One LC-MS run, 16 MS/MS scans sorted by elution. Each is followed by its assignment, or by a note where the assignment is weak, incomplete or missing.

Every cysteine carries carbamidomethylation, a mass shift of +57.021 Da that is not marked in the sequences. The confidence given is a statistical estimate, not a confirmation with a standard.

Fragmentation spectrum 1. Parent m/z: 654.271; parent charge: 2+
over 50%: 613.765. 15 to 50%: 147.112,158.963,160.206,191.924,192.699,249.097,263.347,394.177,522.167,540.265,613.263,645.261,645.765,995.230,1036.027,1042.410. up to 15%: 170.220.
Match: QHM[+15.9949]DDLSASCK
Estimated confidence: 0.60
Interpreted peaks:
645.765,parent-NH3++
1042.410,y9
249.097,b2-NH3
645.261,parent-H2O++
394.177,y3
147.112,y1

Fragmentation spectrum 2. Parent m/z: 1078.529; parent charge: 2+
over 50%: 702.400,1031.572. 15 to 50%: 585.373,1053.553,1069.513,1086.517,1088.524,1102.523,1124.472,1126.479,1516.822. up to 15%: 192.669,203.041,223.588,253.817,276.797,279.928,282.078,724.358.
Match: unassigned

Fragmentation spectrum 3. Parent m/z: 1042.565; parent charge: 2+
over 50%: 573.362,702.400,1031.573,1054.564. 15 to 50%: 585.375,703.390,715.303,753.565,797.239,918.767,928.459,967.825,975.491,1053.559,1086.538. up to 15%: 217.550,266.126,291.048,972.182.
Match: no reliable match

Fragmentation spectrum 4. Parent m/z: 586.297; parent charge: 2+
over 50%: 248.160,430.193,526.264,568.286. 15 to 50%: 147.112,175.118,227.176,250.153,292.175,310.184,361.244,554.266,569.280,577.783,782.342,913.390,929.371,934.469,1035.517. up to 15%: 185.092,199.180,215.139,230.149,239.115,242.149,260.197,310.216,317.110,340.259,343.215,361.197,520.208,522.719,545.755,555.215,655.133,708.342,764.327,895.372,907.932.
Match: no confident match

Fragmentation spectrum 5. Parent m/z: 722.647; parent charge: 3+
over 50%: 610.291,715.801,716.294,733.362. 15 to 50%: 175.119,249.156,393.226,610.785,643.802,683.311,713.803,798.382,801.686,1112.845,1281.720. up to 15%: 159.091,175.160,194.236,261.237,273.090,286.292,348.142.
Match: none found

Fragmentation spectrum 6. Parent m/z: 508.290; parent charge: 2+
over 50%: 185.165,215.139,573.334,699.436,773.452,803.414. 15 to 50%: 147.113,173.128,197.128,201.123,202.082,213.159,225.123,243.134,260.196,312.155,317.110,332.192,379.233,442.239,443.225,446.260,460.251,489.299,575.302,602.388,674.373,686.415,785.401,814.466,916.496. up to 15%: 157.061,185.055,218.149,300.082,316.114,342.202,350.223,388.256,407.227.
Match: VLEVEGELK
Estimated confidence: 0.90
Also possible: ELSLIQNAK (0.05)
The fragments do not clearly separate these candidates.
Bond coverage: 7 of 8
Interpreted peaks (top candidate):
803.414,y7
185.165,a2
674.373,y6
916.496,y8
213.159,b2
575.302,y5
446.260,y4
147.113,y1
785.401,y7-H2O
260.196,y2
316.114,int. EGE
342.202,b3
Probably co-isolated: SNDPLTGLAK (2+, m/z 508.28): b2 202.082, y2 218.149, b3 317.110, y4 388.256, y5 489.299, y6 602.388, y7 699.436, y8 814.466

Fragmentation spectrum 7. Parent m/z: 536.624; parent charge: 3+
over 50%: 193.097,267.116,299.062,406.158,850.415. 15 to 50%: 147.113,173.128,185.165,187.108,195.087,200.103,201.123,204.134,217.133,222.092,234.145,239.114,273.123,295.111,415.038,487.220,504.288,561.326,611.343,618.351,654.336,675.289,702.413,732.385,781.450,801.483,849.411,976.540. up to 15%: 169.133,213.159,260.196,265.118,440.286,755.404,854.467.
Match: THAIVTMVHSVIDGK
Estimated confidence: 0.85
Bond coverage: 6 of 14
Interpreted peaks:
147.113,y1
239.114,b2
504.288,b5-H2O
204.134,y2
618.351,y6
187.108,y2-NH3
755.404,y7
854.467,y8

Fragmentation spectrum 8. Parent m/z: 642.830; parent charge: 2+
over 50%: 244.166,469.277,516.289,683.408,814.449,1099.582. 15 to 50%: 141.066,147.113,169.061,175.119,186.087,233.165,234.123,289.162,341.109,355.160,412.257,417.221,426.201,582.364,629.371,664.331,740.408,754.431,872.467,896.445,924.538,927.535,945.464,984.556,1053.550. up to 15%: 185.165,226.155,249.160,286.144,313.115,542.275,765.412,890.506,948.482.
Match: no confident match

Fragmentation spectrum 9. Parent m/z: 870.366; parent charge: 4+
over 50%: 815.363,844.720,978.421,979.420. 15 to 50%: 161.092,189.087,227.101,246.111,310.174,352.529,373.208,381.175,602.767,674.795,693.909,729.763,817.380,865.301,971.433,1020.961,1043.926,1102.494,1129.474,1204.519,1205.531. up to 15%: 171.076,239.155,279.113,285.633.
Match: none found

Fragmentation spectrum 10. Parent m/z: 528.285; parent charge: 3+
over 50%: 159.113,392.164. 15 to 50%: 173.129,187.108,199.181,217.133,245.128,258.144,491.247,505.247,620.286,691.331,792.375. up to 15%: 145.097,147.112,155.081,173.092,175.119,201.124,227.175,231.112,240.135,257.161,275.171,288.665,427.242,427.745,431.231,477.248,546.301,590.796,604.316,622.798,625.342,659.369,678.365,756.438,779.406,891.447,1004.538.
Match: no confident match
Several fragments fit a peptide of similar m/z: SVPFM[+15.9949]LVTAESEQK (3+, m/z 527.93): y1 147.112, b2 187.108, y2 275.171, b4 431.231, y4 491.247, y5 620.286, y6 691.331, y7 792.375, y8 891.447

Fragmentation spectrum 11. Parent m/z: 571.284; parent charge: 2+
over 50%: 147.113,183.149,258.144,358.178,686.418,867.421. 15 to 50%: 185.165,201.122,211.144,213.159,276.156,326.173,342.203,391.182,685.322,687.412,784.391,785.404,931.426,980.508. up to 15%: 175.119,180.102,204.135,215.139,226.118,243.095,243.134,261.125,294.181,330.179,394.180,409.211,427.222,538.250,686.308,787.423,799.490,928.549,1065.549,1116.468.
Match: no confident match

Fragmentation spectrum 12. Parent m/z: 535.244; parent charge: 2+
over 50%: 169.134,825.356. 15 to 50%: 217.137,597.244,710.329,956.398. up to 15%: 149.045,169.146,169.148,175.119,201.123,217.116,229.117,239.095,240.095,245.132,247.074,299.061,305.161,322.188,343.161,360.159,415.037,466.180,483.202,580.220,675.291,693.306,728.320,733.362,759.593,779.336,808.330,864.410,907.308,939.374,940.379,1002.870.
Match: DIMMEAGFR
Estimated confidence: 0.30
Also possible: IDMMEAGFR (0.10)
The order of two neighbouring residues is in doubt.
Interpreted peaks (top candidate):
710.329,y6
175.119,y1
360.159,b3
322.188,y2
305.161,y2-NH3
201.123,a2
693.306,y6-NH3
217.116,y4-NH3++
229.117,b2

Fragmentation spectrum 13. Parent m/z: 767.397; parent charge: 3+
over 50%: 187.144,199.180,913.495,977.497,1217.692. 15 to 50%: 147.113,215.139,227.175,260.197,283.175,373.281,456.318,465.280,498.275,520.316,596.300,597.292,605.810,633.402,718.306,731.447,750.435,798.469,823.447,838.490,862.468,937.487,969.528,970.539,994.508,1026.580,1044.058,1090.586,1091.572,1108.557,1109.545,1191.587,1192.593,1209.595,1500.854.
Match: unassigned

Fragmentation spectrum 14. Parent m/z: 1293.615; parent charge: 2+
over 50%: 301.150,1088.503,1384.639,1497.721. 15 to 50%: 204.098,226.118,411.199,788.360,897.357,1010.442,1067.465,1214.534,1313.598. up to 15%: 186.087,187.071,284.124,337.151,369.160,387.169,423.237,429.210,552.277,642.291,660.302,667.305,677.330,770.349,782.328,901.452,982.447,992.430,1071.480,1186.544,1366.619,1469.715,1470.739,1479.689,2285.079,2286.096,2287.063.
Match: no confident match

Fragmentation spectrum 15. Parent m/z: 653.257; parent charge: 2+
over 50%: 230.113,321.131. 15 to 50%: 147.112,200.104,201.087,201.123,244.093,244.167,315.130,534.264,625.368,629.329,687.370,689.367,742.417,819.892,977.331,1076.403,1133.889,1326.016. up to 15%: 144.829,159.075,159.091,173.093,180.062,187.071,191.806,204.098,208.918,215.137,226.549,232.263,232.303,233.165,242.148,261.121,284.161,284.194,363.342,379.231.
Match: no reliable match

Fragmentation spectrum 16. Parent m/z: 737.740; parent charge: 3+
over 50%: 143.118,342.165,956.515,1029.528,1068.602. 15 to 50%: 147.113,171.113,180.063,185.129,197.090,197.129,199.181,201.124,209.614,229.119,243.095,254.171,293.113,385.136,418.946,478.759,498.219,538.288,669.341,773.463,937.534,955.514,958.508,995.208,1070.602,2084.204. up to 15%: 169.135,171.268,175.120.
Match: unassigned

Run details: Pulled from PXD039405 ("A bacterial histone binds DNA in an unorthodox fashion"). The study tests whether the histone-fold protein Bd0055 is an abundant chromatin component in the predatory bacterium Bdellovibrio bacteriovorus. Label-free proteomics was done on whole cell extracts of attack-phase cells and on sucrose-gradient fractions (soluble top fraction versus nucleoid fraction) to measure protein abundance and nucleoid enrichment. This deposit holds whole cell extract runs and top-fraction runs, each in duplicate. Experimental condition: organism: Bdellovibrio bacteriovorus; material: cells; extract: whole cell extract; method: Q Exactive, HCD, 120 min gradient. The digest was prepared with trypsin. Peptides were fragmented with HCD.